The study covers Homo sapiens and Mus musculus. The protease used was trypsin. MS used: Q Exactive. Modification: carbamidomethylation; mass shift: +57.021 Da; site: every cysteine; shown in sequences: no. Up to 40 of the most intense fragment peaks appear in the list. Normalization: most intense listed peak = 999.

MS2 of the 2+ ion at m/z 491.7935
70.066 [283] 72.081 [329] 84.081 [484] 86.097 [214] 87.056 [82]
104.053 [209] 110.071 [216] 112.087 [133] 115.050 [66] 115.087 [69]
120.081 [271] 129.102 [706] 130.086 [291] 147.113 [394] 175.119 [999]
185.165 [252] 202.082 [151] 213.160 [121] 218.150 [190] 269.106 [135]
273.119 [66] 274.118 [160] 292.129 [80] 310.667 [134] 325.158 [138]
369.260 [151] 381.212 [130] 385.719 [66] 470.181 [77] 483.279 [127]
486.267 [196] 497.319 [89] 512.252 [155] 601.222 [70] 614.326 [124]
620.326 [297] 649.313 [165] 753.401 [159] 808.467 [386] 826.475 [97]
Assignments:
mz,ion
175.119,y_1 +R
486.267,y_4 +PVD
614.326,y_5 +Q
385.719,y_6²⁺ +R
213.160,b_2 +VL
369.260,b_3 +R
497.319,b_4 +Q
808.467,b_7 +PVD
273.119,y_2-NH3
753.401,y_6-NH3
185.165,a_2
483.279,precursor-NH3²⁺
70.066,imm P
72.081,imm V
86.097,imm L/I
112.087,imm R-NH3
Interpretation: VLRQPVDR
Confidence in the match: very high, 98%
Modifications: none
Elemental formula: C42H75N15O12
Monoisotopic mass: 981.5720 Da
Intensity explained: 44%
Bond coverage: 4 of 7
Protein: Amine oxidase [flavin-containing] B (MAOB, P27338)
Residues: 413-420
Protein's organism: Homo sapiens
Precursor neutral mass: 981.572 Da
Probable second peptide in the scan: GGSMHMYAK/2 at m/z 491.22, with b_2 115.050, y_1 147.113, b_3 202.082, y_2 218.150, y_3 381.212, b_5 470.181, y_4 512.252, b_6 601.222, y_5 649.313